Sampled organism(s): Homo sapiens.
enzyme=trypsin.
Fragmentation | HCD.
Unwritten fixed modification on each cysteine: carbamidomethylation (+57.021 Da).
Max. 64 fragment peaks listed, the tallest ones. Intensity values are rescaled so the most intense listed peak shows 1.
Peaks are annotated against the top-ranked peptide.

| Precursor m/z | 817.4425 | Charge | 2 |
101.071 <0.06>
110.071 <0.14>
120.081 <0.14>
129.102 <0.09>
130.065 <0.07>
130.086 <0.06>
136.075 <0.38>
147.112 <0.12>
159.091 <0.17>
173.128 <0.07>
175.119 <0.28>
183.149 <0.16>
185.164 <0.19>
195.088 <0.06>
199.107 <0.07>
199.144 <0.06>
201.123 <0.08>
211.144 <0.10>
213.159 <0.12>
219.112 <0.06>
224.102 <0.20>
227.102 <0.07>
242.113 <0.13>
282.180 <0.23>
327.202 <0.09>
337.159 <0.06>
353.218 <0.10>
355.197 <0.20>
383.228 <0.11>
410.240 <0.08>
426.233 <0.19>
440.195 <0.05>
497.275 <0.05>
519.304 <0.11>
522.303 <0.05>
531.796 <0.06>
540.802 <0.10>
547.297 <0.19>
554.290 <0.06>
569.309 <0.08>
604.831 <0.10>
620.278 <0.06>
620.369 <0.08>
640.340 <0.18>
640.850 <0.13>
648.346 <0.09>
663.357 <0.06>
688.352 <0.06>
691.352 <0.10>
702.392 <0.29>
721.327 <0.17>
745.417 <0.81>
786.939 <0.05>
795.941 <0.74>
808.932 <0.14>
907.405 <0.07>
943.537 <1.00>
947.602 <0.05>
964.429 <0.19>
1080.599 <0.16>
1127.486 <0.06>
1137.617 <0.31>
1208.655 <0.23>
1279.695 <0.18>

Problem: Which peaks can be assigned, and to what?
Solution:
y1 +R: 175.119
y8: 943.537
y9 +H: 1080.599
y9(2+): 540.802
y10 +G: 1137.617
y10(2+): 569.309
y11 +A: 1208.655
y11(2+): 604.831
y12 +A: 1279.695
y14(2+) +PI: 745.417
b2 +[+43.0058]-TP: 242.113
b3 +I: 355.197
b4 +A: 426.233
b5 +A: 497.275
b6 +G: 554.290
b7 +H: 691.352
y9-18(2+): 531.796
b2-18: 224.102
a3: 327.202
a7: 663.357
prec-17(2+): 808.932
int PI-28: 183.149
int GH: 195.088
int PI: 211.144
int PIA: 282.180
int AAGH: 337.159
int PIAA: 353.218
int PIAAG: 410.240
int PIAAGH: 547.297
imm(H): 110.071

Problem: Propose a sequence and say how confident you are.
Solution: [+43.0058]-TPIAAGHPSMNLLLR (confidence 0.99)

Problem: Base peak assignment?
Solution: m/z 943.537 is due to y8, that is, the last 8 residues (PSMNLLLR), charge 1+.

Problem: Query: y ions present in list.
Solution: y1, y8, y9, y10, y11, y12 and y14.

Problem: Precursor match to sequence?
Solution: The expected m/z is 817.4458, making the error -4.0 ppm.